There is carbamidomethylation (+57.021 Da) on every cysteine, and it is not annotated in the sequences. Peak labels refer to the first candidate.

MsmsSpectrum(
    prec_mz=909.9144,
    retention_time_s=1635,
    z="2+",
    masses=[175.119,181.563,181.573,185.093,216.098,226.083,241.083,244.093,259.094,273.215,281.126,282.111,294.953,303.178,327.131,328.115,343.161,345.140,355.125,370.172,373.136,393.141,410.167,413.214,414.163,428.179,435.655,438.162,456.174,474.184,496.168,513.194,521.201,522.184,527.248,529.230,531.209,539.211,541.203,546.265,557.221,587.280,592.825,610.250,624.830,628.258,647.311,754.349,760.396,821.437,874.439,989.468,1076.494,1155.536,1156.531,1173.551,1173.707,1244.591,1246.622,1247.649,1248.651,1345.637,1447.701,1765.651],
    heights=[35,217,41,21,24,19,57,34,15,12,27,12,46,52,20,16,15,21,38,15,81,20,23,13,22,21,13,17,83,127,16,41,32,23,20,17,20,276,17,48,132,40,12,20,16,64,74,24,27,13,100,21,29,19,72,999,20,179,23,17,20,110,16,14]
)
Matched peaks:
- y1, 175.119
- y2, 303.178
- y4, 546.265
- y5, 647.311
- y6, 760.396
- y7, 874.439
- y8, 989.468
- y9, 1076.494
- y10, 1173.551
- y10 2+, 587.280
- y11, 1244.591
- y12, 1345.637
- b2, 259.094
- b3, 373.136
- b4, 474.184
- y10-H2O, 1155.536
- y10-NH3, 1156.531
- b2-H2O, 241.083
- b3-H2O, 355.125
- b4-H2O, 456.174
- b5-H2O, 557.221
- b6-H2O, 628.258
- a3, 345.140
- internal PS, 185.093
- internal NT, 216.098
- internal EN-H2O, 226.083
- internal EN, 244.093
- internal DNI, 343.161
- internal PSDN, 414.163
- internal PSDNI, 527.248
Candidate peptides: {"[+42.0106]-SENTTAPSDNITNEQR": "very strong, 99%"}
Modified residues: acetylation on the N-terminus | Elemental formula: C71H115N23O33 | Theoretical neutral mass: 1817.8028 Da | Share of listed intensity explained: 69% | Bonds covered: 13 of 15 | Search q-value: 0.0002 | Protein match: Suppressor of mar1-1 protein (SUM1, P46676) | Location: 2-17 | Species: Saccharomyces cerevisiae | Order not shown by the fragments: S1-E2, N13-E14

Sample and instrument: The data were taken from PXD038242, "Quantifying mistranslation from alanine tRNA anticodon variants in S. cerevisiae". Sample organism: Saccharomyces cerevisiae. Sample details: material: cells; medium: medium lacking leucine and uracil. The peptides result from digestion with trypsin. MS2 spectra: HCD, acquired on Orbitrap Eclipse.